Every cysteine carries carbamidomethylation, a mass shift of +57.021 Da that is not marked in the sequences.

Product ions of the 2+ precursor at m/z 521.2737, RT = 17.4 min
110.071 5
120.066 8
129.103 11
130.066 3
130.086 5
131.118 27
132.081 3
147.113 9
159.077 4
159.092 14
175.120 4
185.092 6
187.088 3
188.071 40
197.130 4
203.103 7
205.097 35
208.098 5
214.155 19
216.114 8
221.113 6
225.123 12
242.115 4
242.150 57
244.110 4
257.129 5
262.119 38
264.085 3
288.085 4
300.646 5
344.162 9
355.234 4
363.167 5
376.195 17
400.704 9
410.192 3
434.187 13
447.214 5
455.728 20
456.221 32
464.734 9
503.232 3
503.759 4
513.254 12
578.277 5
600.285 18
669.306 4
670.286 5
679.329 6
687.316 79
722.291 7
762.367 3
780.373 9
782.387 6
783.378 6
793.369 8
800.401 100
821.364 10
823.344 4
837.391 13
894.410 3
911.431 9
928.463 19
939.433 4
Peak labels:
y1: 175.120
y4: 376.195
y5: 513.254
y5(2+): 257.129
y6: 600.285
y6(2+): 300.646
y7: 687.316
y7(2+): 344.162
y8: 800.401
y8(2+): 400.704
y9: 928.463
y9(2+): 464.734
b2: 242.150
b3: 355.234
y7-H2O: 669.306
y7-NH3: 670.286
y8-H2O: 782.387
y8-NH3: 783.378
y9-NH3: 911.431
y9-H2O(2+): 455.728
y9-NH3(2+): 456.221
b2-NH3: 225.123
a2: 214.155
immonium H: 110.071
Match: IQISSHGGSR
Conf.: 0.99
Also possible: n/a
Modified residues: none | Elemental formula: C42H72N16O15 | Monoisotopic mass: 1040.5363 Da | Precursor mass error: -3.3 ppm | Matched intensity: 57% | Bond coverage: 7 of 9 | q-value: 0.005 | Peptide ends: one end was not made by the enzyme | Residues the ladder does not order: G7-S9

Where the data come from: Sample source (organism): Homo sapiens. Sample conditions: strain: HEK293T; material: cells, anti-FLAG immunoprecipitate (DVL3 gel band); genotype: FLAG-DVL3 overexpression; treatment: NEK2 co-expression; extract: unenriched digest. Enzymatic digestion was performed using trypsin. MS/MS on LTQ Orbitrap Elite, fragmentation by HCD.